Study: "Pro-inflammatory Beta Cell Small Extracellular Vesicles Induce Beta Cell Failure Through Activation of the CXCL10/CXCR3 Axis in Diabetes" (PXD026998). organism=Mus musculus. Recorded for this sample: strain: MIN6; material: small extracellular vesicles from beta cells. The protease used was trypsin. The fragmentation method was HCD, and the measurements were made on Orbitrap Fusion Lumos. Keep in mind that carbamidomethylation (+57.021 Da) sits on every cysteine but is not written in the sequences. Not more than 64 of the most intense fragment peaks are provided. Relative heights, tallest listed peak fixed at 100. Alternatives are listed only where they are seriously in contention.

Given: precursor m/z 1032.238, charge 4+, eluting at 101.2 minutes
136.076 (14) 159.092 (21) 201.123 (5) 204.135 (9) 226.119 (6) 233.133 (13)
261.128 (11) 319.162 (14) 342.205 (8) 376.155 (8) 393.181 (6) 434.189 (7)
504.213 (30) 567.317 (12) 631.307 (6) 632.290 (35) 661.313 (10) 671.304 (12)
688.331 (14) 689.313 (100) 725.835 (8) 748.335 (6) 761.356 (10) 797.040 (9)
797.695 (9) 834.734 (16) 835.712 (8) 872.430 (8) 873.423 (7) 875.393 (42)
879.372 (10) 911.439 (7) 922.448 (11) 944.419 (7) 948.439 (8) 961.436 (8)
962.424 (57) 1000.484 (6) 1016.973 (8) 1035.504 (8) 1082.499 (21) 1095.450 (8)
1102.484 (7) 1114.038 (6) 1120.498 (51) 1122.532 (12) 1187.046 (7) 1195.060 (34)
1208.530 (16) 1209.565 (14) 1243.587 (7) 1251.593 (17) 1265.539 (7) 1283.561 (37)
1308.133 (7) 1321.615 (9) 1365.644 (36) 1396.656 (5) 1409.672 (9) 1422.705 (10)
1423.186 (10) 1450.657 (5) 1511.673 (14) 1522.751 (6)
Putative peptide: M[Oxidation]LDQPFMTDIIEASSISHMPQLIDIYSASWGPTDN[Deamidated]GK, 99%
Modifications: oxidation on M1 and deamidation on N35 | Molecular formula: C181H277N43O61S3 | Share of listed intensity explained: 75% | Bond coverage: 24 of 36 | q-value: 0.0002 | From protein: Neuroendocrine convertase 2 (Pcsk2, P21661) | Location: 239-275 | Species: Mus musculus | Precursor neutral mass: 4124.923 Da | Residues the ladder does not order: M1-L2, P5-F6, T8-D9, A13-H18, P20-Q21, S27-A28, P32-T33, G36-K37
Marked peaks: imm Y = 136.076, imm W = 159.092, internal SI = 201.123, y(2) = 204.135, internal QP = 226.119, a(2) = 233.133, b(2) = 261.128, y(3) = 319.162, internal DII = 342.205, b(3) = 376.155, y(4) = 434.189, b(4) = 504.213, internal PQLID = 567.317, y(6) = 632.290, y(7)-H2O = 671.304, y(7) = 689.313, b(6) = 748.335, y(8) = 875.393, b(7) = 879.372, y(9)-H2O = 944.419, y(9) = 962.424, b(18)^2 = 1016.973, b(19)^2 = 1082.499, b(9) = 1095.450, y(11)-H2O = 1102.484, y(11) = 1120.498, b(21)^2 = 1195.060, b(10) = 1208.530, b(22)^2 = 1251.593, y(12)-H2O = 1265.539, y(12) = 1283.561, b(23)^2 = 1308.133, b(11) = 1321.615, b(24)^2 = 1365.644, y(13) = 1396.656, b(12) = 1450.657, y(14) = 1511.673